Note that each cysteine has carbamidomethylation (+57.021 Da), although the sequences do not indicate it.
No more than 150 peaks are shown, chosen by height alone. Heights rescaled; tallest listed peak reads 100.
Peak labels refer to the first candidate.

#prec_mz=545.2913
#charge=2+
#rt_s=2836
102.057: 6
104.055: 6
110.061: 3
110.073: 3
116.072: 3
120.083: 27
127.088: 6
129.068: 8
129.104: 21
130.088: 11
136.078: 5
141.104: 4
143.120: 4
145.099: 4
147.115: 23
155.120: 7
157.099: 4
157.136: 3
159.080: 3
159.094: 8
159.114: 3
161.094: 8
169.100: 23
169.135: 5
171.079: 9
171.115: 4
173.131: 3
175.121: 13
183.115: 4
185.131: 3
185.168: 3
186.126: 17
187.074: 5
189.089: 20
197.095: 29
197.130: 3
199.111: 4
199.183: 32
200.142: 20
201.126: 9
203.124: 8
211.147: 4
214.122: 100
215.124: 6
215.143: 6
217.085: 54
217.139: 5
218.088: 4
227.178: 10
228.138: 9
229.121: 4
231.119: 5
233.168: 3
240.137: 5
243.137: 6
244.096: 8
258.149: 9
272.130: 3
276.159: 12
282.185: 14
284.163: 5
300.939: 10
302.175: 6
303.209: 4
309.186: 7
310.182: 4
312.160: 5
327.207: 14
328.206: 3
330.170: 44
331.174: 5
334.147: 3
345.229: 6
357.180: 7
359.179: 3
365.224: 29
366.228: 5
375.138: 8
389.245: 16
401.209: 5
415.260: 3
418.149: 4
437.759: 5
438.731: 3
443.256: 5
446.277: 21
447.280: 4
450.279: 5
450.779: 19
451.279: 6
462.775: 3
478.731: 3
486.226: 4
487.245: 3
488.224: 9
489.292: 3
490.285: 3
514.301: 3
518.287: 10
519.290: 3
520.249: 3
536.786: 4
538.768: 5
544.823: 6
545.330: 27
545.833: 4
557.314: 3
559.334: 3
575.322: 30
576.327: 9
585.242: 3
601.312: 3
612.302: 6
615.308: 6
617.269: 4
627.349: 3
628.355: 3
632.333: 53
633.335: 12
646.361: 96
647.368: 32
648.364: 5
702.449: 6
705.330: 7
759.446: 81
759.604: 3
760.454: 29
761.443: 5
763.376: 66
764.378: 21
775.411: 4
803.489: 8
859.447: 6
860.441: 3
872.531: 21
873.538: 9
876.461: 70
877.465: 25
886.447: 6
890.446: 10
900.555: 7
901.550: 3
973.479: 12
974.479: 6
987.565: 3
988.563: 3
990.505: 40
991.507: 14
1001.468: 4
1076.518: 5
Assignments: 147.115 = y1+, 276.159 = y2+, 389.245 = y3+, 518.287 = y4+, 632.333 = y5+, 763.376 = y6+, 876.461 = y7+, 438.731 = y7++, 990.505 = y8+, 214.122 = b2+, 327.207 = b3+, 129.104 = y1-H2O+, 130.088 = y1-NH3+, 258.149 = y2-H2O+, 615.308 = y5-NH3+, 973.479 = y8-NH3+, 487.245 = y8-NH3++, 197.095 = b2-NH3+, 310.182 = b3-NH3+, 186.126 = a2+, 357.180 = internal NEL, 359.179 = internal NLM, 375.138 = internal MNE, 486.226 = internal NELE, 488.224 = internal LMNE, 102.057 = imm(E), 104.055 = imm(M), 215.124 = b2+ isotope, 519.290 = y4+ isotope, 633.335 = y5+ isotope, 764.378 = y6+ isotope, 877.465 = y7+ isotope, 974.479 = y8-NH3+ isotope, 991.507 = y8+ isotope
Suggested sequence: VNLMNELEK
P(correct): 99%
Mods: none
Mass error: +13.3 ppm
Matched intensity: 37%
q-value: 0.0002
Measured neutral mass: 1088.568 Da
Further peaks fit a co-eluting peptide: TDILAETGIR (2+), giving 175.121 = y1+, 217.085 = b2+, 330.170 = b3+, 345.229 = y3+, 443.256 = b4+, 446.277 = y4+, 575.322 = y5+, 646.361 = y6+, 759.446 = y7+, 872.531 = y8+, 987.565 = y9+

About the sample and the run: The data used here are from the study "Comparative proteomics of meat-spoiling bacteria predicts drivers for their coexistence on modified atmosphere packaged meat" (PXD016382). The protein sample was treated with trypsin for digestion. Spectra from Q Exactive HF-X, fragmentation method HCD.